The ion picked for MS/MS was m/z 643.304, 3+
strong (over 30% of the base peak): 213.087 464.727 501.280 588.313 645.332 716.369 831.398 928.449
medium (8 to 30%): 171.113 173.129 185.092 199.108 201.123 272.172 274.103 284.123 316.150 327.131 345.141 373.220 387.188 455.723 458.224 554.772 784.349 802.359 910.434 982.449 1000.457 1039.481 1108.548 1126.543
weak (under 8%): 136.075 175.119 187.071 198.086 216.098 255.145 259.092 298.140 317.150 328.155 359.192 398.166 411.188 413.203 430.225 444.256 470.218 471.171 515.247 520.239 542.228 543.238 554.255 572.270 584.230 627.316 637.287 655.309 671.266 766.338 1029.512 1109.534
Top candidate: LSDAAGGTEPTPDAGSGATPR
Confidence: 0.99
Other possibilities: n/a
Formula: C78H126N24O33
Theoretical neutral mass: 1926.8919 Da
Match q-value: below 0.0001
Protein match: Probable cytosol aminopeptidase (pepA, A1B0H0)
Location: 168-188
Protein's organism: Paracoccus denitrificans
Neutral mass: 1926.890 Da
Fragment assignments: 171.113: int PT-CO, 173.129: a2, 175.119: y1, 185.092: int PD-CO, 187.071: int DA, 198.086: int GGT-H2O, 199.108: int PT, 201.123: b2, 213.087: int PD, 216.098: int GGT, 255.145: y2-NH3, 272.172: y2, 274.103: int SDA, 284.123: int PDA, 298.140: b3-H2O, 316.150: b3, 345.141: int SDAA, 359.192: a4, 373.220: y3, 387.188: b4, 411.188: int PTPD, 444.256: y4, 455.723: y10-H2O²⁺, 458.224: b5, 464.727: y10²⁺, 501.280: y5, 515.247: b6, 554.255: b7-H2O, 554.772: y12-H2O²⁺, 572.270: b7, 588.313: y6, 627.316: y7-H2O, 645.332: y7, 655.309: b8-H2O, 716.369: y8, 784.349: b9-H2O, 802.359: b9, 831.398: y9, 910.434: y10-H2O, 928.449: y10, 982.449: b11-H2O, 1000.457: b11, 1108.548: y12-H2O, 1126.543: y12

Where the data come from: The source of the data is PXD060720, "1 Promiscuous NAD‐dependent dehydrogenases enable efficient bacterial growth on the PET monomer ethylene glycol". Sample: Paracoccus denitrificans SD1. Peptides were produced with trypsin as the protease. Fragmentation was carried out by HCD, with Orbitrap Exploris 480 as the instrument.